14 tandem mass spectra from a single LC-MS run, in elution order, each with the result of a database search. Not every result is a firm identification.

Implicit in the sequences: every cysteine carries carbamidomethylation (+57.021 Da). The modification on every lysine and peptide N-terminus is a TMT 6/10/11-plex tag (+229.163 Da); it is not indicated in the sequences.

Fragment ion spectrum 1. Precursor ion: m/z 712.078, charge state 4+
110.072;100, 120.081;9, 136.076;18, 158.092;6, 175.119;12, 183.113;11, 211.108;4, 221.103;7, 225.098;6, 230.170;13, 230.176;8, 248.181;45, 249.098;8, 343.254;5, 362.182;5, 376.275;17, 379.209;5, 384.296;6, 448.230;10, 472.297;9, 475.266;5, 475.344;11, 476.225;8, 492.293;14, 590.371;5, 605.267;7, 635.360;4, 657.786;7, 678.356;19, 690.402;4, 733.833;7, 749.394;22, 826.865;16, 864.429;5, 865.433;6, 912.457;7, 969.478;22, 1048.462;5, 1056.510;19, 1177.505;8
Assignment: QVQ[-17.0265]HEESTEGEADHSGYAGELGFR 0.20 / Q[-17.0265]VQHEESTEGEADHSGYAGELGFR 0.15
Measured neutral mass: 2844.283 Da
Labelled peaks, assuming the first: {"110.072": "imm(H)", "120.081": "imm(F)", "136.076": "imm(Y)", "158.092": "y1-NH3", "175.119": "y1", "183.113": "int. VQ[-17.0265]-CO", "211.108": "int. VQ[-17.0265]", "221.103": "int. Q[-17.0265]H-CO", "225.098": "int. HS", "230.170": "intact tag", "249.098": "int. Q[-17.0265]H", "362.182": "y3-NH3", "379.209": "y3", "475.266": "y4-NH3", "492.293": "y4", "678.356": "y6", "733.833": "b11 2+", "749.394": "y7", "826.865": "b13 2+", "912.457": "y8", "969.478": "y9", "1056.510": "y10", "1177.505": "b20 2+"}

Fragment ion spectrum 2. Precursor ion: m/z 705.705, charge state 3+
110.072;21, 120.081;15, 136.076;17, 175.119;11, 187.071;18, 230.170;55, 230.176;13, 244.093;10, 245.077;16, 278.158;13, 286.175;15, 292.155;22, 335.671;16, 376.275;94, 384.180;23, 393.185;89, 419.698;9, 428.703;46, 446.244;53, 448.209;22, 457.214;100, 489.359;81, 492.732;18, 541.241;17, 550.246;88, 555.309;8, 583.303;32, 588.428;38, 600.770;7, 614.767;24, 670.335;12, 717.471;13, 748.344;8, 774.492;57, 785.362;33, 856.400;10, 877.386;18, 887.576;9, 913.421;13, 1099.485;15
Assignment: TDHSDAGADELGEVIK 0.99
Matched intensity: 90%; Bond coverage: 14 of 15; Species: Homo sapiens; Measured neutral mass: 2114.093 Da
Labelled peaks: {"110.072": "imm(H)", "187.071": "int. DA", "230.170": "intact tag", "244.093": "int. DAG", "245.077": "int. DE", "292.155": "b3 2+", "335.671": "b4 2+", "376.275": "y1", "384.180": "b5-H2O 2+", "393.185": "b5 2+", "419.698": "b6-H2O 2+", "428.703": "b6 2+", "446.244": "b2", "448.209": "b7-H2O 2+", "457.214": "b7 2+", "489.359": "y2", "492.732": "b8 2+", "541.241": "b9-H2O 2+", "550.246": "b9 2+", "555.309": "a3", "583.303": "b3", "588.428": "y3", "614.767": "b10 2+", "670.335": "b4", "717.471": "y4", "774.492": "y5", "785.362": "b5", "856.400": "b6", "887.576": "y6", "913.421": "b7", "1099.485": "b9"}

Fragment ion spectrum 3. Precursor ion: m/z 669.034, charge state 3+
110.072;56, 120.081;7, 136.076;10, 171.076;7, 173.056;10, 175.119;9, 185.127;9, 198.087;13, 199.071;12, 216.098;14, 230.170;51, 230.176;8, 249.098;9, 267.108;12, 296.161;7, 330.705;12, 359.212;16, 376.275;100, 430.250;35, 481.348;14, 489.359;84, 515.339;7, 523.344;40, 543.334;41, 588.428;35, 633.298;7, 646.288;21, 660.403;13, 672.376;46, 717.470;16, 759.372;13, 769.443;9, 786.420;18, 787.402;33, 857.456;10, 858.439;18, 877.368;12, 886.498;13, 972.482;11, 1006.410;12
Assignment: EALEN[+0.9840]ANTNTEVLK 0.50 / EALENAN[+0.9840]TNTEVLK 0.45
Species: Homo sapiens; Measured neutral mass: 2004.080 Da
Labelled peaks, assuming the first: {"185.127": "int. AL", "198.087": "int. NT-H2O", "216.098": "int. NT", "230.170": "intact tag", "359.212": "b1", "376.275": "y1", "430.250": "b2", "489.359": "y2", "515.339": "a3", "543.334": "b3", "588.428": "y3", "672.376": "b4", "717.470": "y4", "787.402": "b5", "858.439": "b6", "972.482": "b7"}

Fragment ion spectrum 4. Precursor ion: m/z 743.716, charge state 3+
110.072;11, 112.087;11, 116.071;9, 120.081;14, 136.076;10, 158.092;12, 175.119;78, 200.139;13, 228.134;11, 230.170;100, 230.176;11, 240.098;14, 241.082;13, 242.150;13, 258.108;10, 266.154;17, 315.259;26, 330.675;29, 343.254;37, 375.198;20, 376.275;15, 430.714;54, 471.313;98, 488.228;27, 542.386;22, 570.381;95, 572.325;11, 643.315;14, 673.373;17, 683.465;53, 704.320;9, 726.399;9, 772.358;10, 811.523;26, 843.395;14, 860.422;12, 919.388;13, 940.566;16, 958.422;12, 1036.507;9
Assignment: IQVLQQ[+0.9840]QADDAEERAER 0.95
Matched intensity: 84%; Bond coverage: 12 of 16; Measured neutral mass: 2228.126 Da
Labelled peaks: {"112.087": "imm(R-NH3)", "158.092": "y1-NH3", "175.119": "y1", "200.139": "int. QV-CO", "228.134": "int. QV", "230.170": "intact tag", "242.150": "int. LQ", "258.108": "int. QQ[+0.9840]", "266.154": "y4 2+", "315.259": "a1", "330.675": "y5 2+", "343.254": "b1", "375.198": "y3", "430.714": "y7 2+", "471.313": "b2", "488.228": "y8 2+", "542.386": "a3", "570.381": "b3", "643.315": "y5-NH3", "683.465": "b4", "772.358": "y6-NH3", "811.523": "b5", "843.395": "y7-NH3", "860.422": "y7", "940.566": "b6", "958.422": "y8-NH3"}

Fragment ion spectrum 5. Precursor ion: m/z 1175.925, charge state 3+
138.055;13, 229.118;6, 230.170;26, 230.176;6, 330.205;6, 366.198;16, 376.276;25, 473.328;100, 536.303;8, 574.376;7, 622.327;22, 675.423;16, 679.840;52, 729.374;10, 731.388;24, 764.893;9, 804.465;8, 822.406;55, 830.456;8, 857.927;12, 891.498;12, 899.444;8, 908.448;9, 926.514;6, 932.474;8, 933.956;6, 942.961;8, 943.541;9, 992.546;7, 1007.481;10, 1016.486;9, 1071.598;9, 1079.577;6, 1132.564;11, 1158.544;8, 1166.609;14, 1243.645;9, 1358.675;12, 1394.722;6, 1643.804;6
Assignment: ERTDVIQGDDVADATSEVEVSSTSETTPK via the M+1 peak 0.99
Matched intensity: 92%; Bond coverage: 22 of 28; Species: Homo sapiens; Measured neutral mass: 3524.753 Da (M+1 peak)
Labelled peaks: {"229.118": "int. EV", "230.170": "intact tag", "366.198": "b4 2+", "376.276": "y1", "473.328": "y2", "536.303": "b7 2+", "574.376": "y3", "622.327": "b9 2+", "675.423": "y4", "679.840": "b10 2+", "729.374": "b11 2+", "731.388": "b4", "764.893": "b12 2+", "804.465": "y5", "822.406": "b13 2+", "830.456": "b5", "857.927": "b14 2+", "891.498": "y6", "899.444": "b15-H2O 2+", "908.448": "b15 2+", "926.514": "b6-NH3", "932.474": "y16-H2O 2+", "942.961": "b16-H2O 2+", "943.541": "b6", "992.546": "y7", "1007.481": "b17-H2O 2+", "1016.486": "b17 2+", "1071.598": "b7", "1079.577": "y8", "1166.609": "y9", "1243.645": "b9", "1358.675": "b10", "1394.722": "y11", "1643.804": "b13"}

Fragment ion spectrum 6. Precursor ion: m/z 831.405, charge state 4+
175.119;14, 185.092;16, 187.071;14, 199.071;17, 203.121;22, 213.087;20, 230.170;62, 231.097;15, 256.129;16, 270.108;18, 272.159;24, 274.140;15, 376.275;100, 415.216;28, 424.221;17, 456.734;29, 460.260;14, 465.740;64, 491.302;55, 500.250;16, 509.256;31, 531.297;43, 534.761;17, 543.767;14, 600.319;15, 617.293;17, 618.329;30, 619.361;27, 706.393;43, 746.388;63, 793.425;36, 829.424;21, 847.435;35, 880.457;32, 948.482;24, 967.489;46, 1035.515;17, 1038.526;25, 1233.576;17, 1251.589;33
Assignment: ETASQTTSSEISSVMVGETEASSSSQDK via the M+1 peak 0.99
Matched intensity: 71%; Bond coverage: 16 of 27; Species: Homo sapiens; Measured neutral mass: 3321.591 Da (M+1 peak)
Labelled peaks: {"187.071": "int. GE", "213.087": "int. ET-H2O", "230.170": "intact tag", "231.097": "int. ET", "256.129": "int. SSV-H2O", "274.140": "int. SSV", "376.275": "y1", "460.260": "b2", "491.302": "y2", "531.297": "b3", "600.319": "b4-H2O", "618.329": "b4", "619.361": "y3", "706.393": "y4", "746.388": "b5", "793.425": "y5", "829.424": "b6-H2O", "847.435": "b6", "880.457": "y6", "948.482": "b7", "967.489": "y7", "1035.515": "b8", "1038.526": "y8", "1233.576": "b10-H2O", "1251.589": "b10"}

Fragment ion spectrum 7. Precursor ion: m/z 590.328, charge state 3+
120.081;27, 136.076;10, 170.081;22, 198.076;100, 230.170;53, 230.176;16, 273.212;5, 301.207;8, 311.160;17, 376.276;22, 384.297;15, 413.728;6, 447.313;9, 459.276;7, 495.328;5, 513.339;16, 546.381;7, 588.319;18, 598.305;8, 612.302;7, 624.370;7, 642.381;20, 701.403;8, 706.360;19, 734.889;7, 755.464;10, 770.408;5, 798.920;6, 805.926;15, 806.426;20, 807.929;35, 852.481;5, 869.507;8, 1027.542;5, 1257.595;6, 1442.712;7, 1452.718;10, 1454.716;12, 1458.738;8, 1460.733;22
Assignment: ASAELIEEEVAK plus a sodium ion in place of a proton (+21.982 Da), site not determined 0.90
Species: Homo sapiens; Measured neutral mass: 1767.962 Da
Labelled peaks: {"230.170": "intact tag", "273.212": "a1", "301.207": "b1", "376.276": "y1", "413.728": "y5 2+", "447.313": "y2", "459.276": "b3", "546.381": "y3", "588.319": "b4", "701.403": "b5", "734.889": "y11 2+"}

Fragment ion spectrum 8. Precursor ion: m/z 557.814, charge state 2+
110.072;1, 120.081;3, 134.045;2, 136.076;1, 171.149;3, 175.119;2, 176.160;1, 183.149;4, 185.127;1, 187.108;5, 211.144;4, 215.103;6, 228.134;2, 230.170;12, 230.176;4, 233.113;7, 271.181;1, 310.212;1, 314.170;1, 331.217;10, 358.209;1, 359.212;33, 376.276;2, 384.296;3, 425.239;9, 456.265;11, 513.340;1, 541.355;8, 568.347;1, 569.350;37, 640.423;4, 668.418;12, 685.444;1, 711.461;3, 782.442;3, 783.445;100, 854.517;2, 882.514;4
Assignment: EPLVDVVD 0.99
Matched intensity: 87%; Bond coverage: 7 of 7; Species: Homo sapiens; Measured neutral mass: 1113.613 Da
Labelled peaks: {"134.045": "y1", "183.149": "int. PL-CO", "211.144": "int. PL", "215.103": "y2-H2O", "230.170": "intact tag", "233.113": "y2", "310.212": "int. PLV", "314.170": "y3-H2O", "331.217": "a1", "359.212": "b1", "425.239": "int. PLVD", "456.265": "b2", "541.355": "a3", "569.350": "b3", "640.423": "a4", "668.418": "b4", "783.445": "b5", "854.517": "a6", "882.514": "b6"}

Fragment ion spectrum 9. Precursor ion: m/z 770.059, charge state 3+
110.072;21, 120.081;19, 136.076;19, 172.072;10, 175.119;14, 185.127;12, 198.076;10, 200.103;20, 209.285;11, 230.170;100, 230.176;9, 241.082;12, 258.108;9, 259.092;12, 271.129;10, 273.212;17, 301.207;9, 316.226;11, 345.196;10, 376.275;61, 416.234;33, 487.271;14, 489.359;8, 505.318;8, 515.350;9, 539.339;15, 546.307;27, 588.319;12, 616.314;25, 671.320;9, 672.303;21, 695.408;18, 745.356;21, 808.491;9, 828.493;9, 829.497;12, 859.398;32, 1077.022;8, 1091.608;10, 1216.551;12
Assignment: ADAEENLEDAMEEVRK via the M+1 peak 0.99
Matched intensity: 56%; Bond coverage: 9 of 15; Species: Homo sapiens; Measured neutral mass: 2307.155 Da (M+1 peak)
Labelled peaks: {"230.170": "intact tag", "273.212": "a1", "301.207": "b1", "316.226": "y3 2+", "376.275": "y1", "416.234": "b2", "487.271": "b3", "515.350": "y2-NH3", "546.307": "y7 2+", "588.319": "a4", "616.314": "b4", "745.356": "b5", "859.398": "b6", "1091.608": "y7", "1216.551": "b9"}

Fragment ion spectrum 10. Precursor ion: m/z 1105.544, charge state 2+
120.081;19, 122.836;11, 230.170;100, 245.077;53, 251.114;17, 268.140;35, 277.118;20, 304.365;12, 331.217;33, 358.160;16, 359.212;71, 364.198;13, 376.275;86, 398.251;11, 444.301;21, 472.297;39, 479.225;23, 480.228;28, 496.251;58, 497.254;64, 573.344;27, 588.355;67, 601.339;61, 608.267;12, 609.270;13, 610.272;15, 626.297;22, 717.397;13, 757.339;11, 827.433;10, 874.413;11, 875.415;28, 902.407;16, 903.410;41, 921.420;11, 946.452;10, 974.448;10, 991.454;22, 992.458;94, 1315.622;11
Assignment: ELEPEM[+15.9949]EFEIEPDK via the M+1 peak 0.90
Matched intensity: 45%; Bond coverage: 7 of 13; Species: Homo sapiens; Measured neutral mass: 2209.073 Da (M+1 peak)
Labelled peaks: {"120.081": "imm(F)", "230.170": "intact tag", "331.217": "a1", "359.212": "b1", "376.275": "y1", "444.301": "a2", "472.297": "b2", "573.344": "a3", "588.355": "y3", "601.339": "b3", "717.397": "y4", "827.433": "b5", "1315.622": "b9-CH4SO"}

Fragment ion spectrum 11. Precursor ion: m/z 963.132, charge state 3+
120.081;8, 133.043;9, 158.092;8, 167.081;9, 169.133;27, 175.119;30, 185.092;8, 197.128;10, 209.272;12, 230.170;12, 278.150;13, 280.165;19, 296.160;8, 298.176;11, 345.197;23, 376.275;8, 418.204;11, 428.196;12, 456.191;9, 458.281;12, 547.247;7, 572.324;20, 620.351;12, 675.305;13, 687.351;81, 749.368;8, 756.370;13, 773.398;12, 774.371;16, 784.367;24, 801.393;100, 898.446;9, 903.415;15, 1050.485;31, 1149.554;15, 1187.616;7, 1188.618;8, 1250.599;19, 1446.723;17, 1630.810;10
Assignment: DINDNPPTCPSPVTVFEVQENER via the M+1 peak 0.99
Matched intensity: 89%; Bond coverage: 17 of 22; Species: Homo sapiens; Measured neutral mass: 2886.374 Da (M+1 peak)
Labelled peaks: {"120.081": "imm(F)", "133.043": "imm(C(cam))", "158.092": "y1-NH3", "167.081": "int. PS-H2O", "169.133": "int. PV-CO", "175.119": "y1", "185.092": "int. PS", "197.128": "int. PV", "230.170": "intact tag", "278.150": "int. PPT-H2O", "280.165": "int. PVT-H2O", "296.160": "int. PPT", "298.176": "int. PVT", "345.197": "b1", "418.204": "y3", "456.191": "int. PPTC", "458.281": "b2", "547.247": "y4", "572.324": "b3", "675.305": "y5", "687.351": "b4", "773.398": "a5", "774.371": "y6", "784.367": "b5-NH3", "801.393": "b5", "898.446": "b6", "903.415": "y7", "1050.485": "y8", "1149.554": "y9", "1250.599": "y10", "1446.723": "y12", "1630.810": "y14"}

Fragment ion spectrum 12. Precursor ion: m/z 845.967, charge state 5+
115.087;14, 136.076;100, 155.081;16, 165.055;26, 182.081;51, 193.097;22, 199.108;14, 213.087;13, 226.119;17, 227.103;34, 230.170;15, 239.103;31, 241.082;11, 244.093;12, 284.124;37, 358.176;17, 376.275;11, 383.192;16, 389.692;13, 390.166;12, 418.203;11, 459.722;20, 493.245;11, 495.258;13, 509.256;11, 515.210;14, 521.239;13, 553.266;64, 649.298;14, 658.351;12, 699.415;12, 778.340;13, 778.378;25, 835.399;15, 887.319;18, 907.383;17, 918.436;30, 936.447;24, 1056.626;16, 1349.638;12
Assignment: YCPQGTVADGAPSGTGDCPDPGEVPEYPPYYQEEAGY via the M+3 peak 0.55
Measured neutral mass: 4224.799 Da (M+3 peak)
Labelled peaks: {"136.076": "imm(Y)", "155.081": "int. PG", "182.081": "y1", "199.108": "int. PE-CO", "213.087": "int. PD", "226.119": "int. PQ", "227.103": "int. PE", "230.170": "intact tag", "239.103": "y2", "244.093": "int. ADG", "284.124": "int. PGE", "358.176": "int. YPP", "383.192": "int. PGEV", "390.166": "int. PEY", "515.210": "int. PSGTGD", "521.239": "int. YPPY", "553.266": "b2", "649.298": "int. PPYYQ", "778.340": "int. PPYYQE", "778.378": "b4", "835.399": "b5", "918.436": "b6-H2O", "936.447": "b6", "1349.638": "b11"}

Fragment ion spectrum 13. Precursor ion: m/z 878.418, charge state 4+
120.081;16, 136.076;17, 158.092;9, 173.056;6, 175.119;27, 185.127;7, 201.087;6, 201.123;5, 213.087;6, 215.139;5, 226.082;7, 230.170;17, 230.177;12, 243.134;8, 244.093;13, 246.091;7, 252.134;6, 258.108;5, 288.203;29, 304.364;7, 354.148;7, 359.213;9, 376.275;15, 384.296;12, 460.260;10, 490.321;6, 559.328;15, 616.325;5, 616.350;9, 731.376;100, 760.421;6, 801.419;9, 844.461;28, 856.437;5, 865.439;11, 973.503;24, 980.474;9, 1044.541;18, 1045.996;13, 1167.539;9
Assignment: ETVGDLEAMNEMN[+0.9840]DELQENARETELELR via the M+2 peak 0.45 / ETVGDLEAMNEMNDELQEN[+0.9840]ARETELELR via the M+2 peak 0.20 / ETVGDLEAMNEMNDELQENARETELELR via the M+3 peak 0.20
Species: Homo sapiens; Measured neutral mass: 3509.643 Da (M+2 peak)
Labelled peaks, assuming the first: {"158.092": "y1-NH3", "173.056": "int. GD", "175.119": "y1", "201.087": "int. EA", "201.123": "int. TV", "215.139": "int. LE-CO", "226.082": "int. NE-H2O", "230.170": "intact tag", "243.134": "int. LE", "244.093": "int. NE", "246.091": "int. MN", "258.108": "int. QE", "288.203": "y2", "359.213": "b1", "460.260": "b2", "559.328": "b3", "616.350": "b4", "731.376": "b5", "760.421": "y6", "844.461": "b6", "856.437": "y14-H2O 2+", "865.439": "y14 2+", "973.503": "b7", "980.474": "y16 2+", "1044.541": "b8", "1167.539": "y19 2+"}

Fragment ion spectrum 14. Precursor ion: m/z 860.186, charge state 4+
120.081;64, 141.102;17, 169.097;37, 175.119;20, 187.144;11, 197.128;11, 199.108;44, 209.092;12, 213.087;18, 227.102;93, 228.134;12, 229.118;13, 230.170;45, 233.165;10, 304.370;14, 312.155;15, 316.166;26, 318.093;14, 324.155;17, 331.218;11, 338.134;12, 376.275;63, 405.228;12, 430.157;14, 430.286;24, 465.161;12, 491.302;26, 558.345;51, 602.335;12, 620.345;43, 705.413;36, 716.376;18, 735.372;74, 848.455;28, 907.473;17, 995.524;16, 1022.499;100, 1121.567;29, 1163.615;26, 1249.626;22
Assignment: TVQFSDDVQVETIEPEPEPAFIDEDK via the M+2 peak 0.99
Matched intensity: 86%; Bond coverage: 15 of 25; Species: Homo sapiens; Measured neutral mass: 3436.715 Da (M+2 peak)
Labelled peaks: {"120.081": "imm(F)", "141.102": "int. PA-CO", "169.097": "int. PA", "199.108": "int. EP-CO", "209.092": "int. EP-H2O", "227.102": "int. EP", "228.134": "int. VQ", "229.118": "int. VE", "230.170": "intact tag", "316.166": "int. PAF", "318.093": "int. SDD", "324.155": "int. PEP", "331.218": "b1", "376.275": "y1", "430.286": "b2", "465.161": "int. FSDD", "491.302": "y2", "558.345": "b3", "602.335": "y3-H2O", "620.345": "y3", "705.413": "b4", "735.372": "y4", "848.455": "y5", "907.473": "b6", "995.524": "y6", "1022.499": "b7", "1121.567": "b8", "1163.615": "y8", "1249.626": "b9"}

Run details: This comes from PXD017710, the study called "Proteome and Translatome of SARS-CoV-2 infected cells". The sample was sourced from Homo sapiens. Experimental condition: run type: fraction series; material: cells; fraction: 1. Digestion: trypsin. Instrument = Q Exactive HF; fragmentation = HCD.